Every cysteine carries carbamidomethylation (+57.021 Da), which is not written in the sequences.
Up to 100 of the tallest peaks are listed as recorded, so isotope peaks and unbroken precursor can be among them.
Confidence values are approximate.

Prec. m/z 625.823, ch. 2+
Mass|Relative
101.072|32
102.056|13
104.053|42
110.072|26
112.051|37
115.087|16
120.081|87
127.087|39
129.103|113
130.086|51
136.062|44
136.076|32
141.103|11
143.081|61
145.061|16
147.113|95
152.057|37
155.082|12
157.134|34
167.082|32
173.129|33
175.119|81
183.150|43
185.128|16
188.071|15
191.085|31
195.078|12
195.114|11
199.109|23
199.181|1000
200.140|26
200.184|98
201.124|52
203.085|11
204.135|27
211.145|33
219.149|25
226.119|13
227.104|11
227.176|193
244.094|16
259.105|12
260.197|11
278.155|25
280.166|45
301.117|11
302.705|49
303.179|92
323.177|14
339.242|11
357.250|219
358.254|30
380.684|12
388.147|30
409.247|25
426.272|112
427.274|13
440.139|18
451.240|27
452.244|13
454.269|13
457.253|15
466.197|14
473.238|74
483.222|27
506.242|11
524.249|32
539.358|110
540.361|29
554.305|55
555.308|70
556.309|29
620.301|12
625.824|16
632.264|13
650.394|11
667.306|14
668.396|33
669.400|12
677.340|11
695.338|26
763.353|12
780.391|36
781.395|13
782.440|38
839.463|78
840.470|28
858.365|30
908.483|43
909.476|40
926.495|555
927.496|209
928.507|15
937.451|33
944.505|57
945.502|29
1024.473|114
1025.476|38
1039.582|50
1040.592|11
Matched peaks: imm(E) 102.056; y1-H2O 129.103; y1-NH3 130.086; int. SG 145.061; y1 147.113; int. IS-CO 173.129; int. PL-CO 183.150; a2 199.181; a2 isotope 200.184; int. IS 201.124; int. PL 211.145; b2 227.176; int. NE 244.094; int. SGN 259.105; y2 260.197; int. GNE 301.117; y3-H2O 339.242; y3 357.250; y3 isotope 358.254; int. SGNE 388.147; y4-H3PO4 426.272; y4-H3PO4 isotope 427.274; y4-H2O 506.242; y4 524.249; y5-H3PO4 539.358; y5-H3PO4 isotope 540.361; y5-NH3 620.301; p++ 625.824; y6-H3PO4 668.396; y6-H3PO4 isotope 669.400; y7-H3PO4 782.440; y8-H3PO4 839.463; y8-H3PO4 isotope 840.470; y9-H3PO4 926.495; y9-H3PO4 isotope 927.496; y9-H3PO4 2nd isotope 928.507; y9 1024.473; y9 isotope 1025.476; y10-H3PO4 1039.582; y10-H3PO4 isotope 1040.592
Peptide matches: {"IISGNELS[Phospho]PLK": "very strong, 99%"}
Modified residues: phosphorylation on S8
Elemental formula: C52H92N13O20P
Calculated mass: 1249.6319 Da
Explained intensity: 66%
Bonds covered: 5 of 10
Source protein: Myosin chain-like-1 protein (mcl-1, Q1K6U1)
Position in protein: 86-96
Taxon: Neurospora crassa
Measured neutral mass: 1249.631 Da
Stretches of unproven order: S3-L7

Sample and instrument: Derived from Neurospora crassa. The protein sample was treated with trypsin for digestion. Recorded on Q Exactive.